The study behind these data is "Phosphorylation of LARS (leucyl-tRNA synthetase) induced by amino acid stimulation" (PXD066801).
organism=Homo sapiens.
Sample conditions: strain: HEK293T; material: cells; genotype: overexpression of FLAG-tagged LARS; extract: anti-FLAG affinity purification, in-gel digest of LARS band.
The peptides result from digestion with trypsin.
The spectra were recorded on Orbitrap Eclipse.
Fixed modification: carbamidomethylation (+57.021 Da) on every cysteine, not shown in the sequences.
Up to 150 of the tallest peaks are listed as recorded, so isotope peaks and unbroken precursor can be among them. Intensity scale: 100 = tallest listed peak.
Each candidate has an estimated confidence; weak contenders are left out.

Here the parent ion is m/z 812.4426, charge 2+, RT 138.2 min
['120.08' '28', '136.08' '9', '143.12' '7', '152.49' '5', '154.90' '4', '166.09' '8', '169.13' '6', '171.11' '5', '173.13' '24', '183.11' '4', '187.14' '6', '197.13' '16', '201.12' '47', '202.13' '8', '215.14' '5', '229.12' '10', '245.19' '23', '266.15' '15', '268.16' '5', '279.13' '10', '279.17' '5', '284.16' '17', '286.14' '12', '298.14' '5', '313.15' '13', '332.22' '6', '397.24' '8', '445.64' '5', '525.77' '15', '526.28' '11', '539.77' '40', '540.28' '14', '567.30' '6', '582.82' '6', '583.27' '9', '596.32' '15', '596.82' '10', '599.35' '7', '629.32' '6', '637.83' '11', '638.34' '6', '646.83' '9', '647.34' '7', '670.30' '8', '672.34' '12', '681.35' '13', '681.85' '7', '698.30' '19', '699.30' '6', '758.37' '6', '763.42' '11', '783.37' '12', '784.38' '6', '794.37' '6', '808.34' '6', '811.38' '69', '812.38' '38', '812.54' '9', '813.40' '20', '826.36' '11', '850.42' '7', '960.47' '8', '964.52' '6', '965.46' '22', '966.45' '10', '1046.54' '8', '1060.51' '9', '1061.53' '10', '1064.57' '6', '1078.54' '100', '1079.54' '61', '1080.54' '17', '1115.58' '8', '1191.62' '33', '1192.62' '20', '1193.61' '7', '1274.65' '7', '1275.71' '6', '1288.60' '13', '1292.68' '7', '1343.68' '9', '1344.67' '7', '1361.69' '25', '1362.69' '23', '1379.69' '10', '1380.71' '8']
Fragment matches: 245.19 = y(2), 332.22 = y(3), 229.12 = b(2), 698.30 = b(6), 965.46 = b(9), 1078.54 = b(10), 539.77 = b(10)(2+), 1191.62 = b(11), 596.32 = b(11)(2+), 1292.68 = b(12), 646.83 = b(12)(2+), 1379.69 = b(13), 298.14 = b(3)-18, 1060.51 = b(10)-18, 1061.53 = b(10)-17, 1274.65 = b(12)-18, 637.83 = b(12)-18(2+), 1361.69 = b(13)-18, 681.35 = b(13)-18(2+), 201.12 = a(2), 670.30 = a(6), 143.12 = int. GL-28, 171.11 = int. GL, 187.14 = int. LT-28, 197.13 = int. LT-18, 215.14 = int. LT, 268.16 = int. LPG, 202.13 = a(2) iso1, 540.28 = b(10)(2+) iso1, 596.82 = b(11)(2+) iso1, 647.34 = b(12)(2+) iso1, 681.85 = b(13)-18(2+) iso1, 699.30 = b(6) iso1, 1079.54 = b(10) iso1, 1080.54 = b(10) iso2, 1192.62 = b(11) iso1, 1362.69 = b(13)-18 iso1
Sequence: DISMNHLPGLLTSLL
How sure: very high, 99%
PTMs: none
Chemical formula: C72H122N18O22S
Calculated monoisotopic mass: 1622.8702 Da
Share of listed intensity explained: 54%
Termini: one end was not made by the enzyme